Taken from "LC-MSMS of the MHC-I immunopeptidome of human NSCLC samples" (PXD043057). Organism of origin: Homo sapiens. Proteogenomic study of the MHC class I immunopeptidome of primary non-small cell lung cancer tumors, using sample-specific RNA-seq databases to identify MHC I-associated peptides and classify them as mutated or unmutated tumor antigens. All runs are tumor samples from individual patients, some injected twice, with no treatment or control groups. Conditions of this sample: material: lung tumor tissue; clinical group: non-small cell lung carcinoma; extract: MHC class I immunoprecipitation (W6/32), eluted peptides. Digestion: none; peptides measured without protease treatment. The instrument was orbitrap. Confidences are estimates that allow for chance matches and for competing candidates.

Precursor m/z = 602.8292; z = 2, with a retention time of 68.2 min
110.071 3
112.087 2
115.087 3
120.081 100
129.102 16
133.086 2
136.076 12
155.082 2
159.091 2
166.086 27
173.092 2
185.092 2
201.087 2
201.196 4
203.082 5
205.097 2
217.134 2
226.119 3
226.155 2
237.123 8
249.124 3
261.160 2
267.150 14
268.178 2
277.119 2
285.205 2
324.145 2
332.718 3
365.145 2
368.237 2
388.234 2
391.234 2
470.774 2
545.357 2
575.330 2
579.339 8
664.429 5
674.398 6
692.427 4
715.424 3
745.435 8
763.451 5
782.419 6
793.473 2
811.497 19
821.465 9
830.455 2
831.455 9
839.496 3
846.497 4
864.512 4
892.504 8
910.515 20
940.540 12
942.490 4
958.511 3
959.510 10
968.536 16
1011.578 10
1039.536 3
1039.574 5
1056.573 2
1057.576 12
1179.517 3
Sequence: FFKRIFEAF (very high, 99%)
Modifications: none
Formula: C62H85N13O12
Calculated mass: 1203.6441 Da
Explained intensity: 66%
Protein match: Splicing factor 3B subunit 2 (SF3B2, Q13435)
Protein's organism: Homo sapiens
Neutral mass: 1203.644 Da
Peak identities:
112.087  immonium R-NH3
120.081  immonium F
166.086  y1
173.092  internal EA-CO
201.087  internal EA
237.123  y2
249.124  internal FE-CO
261.160  internal IF
267.150  a2
277.119  internal FE
285.205  internal KR
545.357  internal FKRI
579.339  b4
664.429  a5
692.427  b5
782.419  y6
811.497  a6
839.496  b6
892.504  y7-H2O
910.515  y7
940.540  a7
968.536  b7
1011.578  a8
1039.574  b8
1057.576  y8